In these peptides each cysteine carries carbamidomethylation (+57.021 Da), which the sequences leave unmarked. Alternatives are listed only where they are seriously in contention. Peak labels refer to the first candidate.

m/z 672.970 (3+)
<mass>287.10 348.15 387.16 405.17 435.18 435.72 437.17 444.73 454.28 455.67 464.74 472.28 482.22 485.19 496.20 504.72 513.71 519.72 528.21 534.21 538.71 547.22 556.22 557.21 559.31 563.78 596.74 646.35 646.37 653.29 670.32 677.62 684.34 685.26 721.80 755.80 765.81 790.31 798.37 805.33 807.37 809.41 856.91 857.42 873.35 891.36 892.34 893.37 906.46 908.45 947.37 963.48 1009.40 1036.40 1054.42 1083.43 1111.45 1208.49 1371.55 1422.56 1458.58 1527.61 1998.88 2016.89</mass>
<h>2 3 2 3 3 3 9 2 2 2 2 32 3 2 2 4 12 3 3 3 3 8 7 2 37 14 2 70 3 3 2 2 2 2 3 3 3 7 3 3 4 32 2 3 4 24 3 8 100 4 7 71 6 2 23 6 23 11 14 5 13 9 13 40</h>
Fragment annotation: 472.28 -> y4 | 559.31 -> y5 | 646.35 -> y6 | 809.41 -> y7 | 906.46 -> y8 | 963.48 -> y9 | 563.78 -> y10++ | 807.37 -> y14++ | 856.91 -> y15++ | 790.31 -> b7 | 891.36 -> b8 | 1054.42 -> b9 | 1111.45 -> b10 | 556.22 -> b10++ | 1208.49 -> b11 | 1371.55 -> b12 | 1458.58 -> b13 | 444.73 -> y8-H2O++ | 798.37 -> y14-H2O++ | 873.35 -> b8-H2O | 437.17 -> b8-H2O++ | 1036.40 -> b9-H2O | 547.22 -> b10-H2O++ | 1527.61 -> b14-H2O | 2016.89 -> p | 348.15 -> int. PYS | 387.16 -> int. RDD | 405.17 -> int. GPYS | 435.18 -> int. PYSS
Proposed sequence: SGCVRDDTYGPYSSPSLR
Certainty: 99%
Mods: only the fixed ones | Elemental formula: C84H129N25O31S | Theoretical neutral mass: 2015.9007 Da | Source protein: Scavenger receptor cysteine-rich domain-containing protein DMBT1 (DMBT1, Q9UGM3) | Residues: 2321-2338 | Protein's organism: Homo sapiens

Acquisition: Proteolysis was carried out with trypsin.